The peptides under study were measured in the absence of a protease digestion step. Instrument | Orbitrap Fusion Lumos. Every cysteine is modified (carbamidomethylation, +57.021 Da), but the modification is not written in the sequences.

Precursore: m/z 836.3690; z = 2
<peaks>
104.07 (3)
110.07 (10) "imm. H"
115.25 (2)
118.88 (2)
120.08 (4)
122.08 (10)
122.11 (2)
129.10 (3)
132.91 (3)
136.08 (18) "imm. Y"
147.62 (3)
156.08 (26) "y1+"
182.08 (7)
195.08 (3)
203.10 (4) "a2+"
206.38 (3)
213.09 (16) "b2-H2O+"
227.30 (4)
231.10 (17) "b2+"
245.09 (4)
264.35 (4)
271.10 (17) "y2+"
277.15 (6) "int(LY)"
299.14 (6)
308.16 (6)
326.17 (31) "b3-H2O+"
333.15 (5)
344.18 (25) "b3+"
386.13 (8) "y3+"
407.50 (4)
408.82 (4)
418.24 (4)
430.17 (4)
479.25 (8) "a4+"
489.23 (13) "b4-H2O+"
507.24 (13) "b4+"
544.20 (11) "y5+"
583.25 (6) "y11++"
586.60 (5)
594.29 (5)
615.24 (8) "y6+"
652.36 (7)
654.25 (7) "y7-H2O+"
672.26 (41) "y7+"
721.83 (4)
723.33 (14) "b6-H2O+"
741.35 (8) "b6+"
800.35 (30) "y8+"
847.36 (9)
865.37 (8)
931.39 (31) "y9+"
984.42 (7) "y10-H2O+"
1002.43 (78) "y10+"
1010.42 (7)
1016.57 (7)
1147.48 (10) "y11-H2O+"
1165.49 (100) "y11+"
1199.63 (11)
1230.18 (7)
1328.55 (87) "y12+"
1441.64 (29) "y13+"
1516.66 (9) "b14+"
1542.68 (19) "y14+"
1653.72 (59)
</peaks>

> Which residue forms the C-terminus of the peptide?
Histidine (H)

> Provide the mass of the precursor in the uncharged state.
The neutral mass is 1670.723 Da, from (m/z − 1.00728) × 2.

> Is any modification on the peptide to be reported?
Nope.

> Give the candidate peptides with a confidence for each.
{"ETLYYAMKGAGTDDH": "99%"}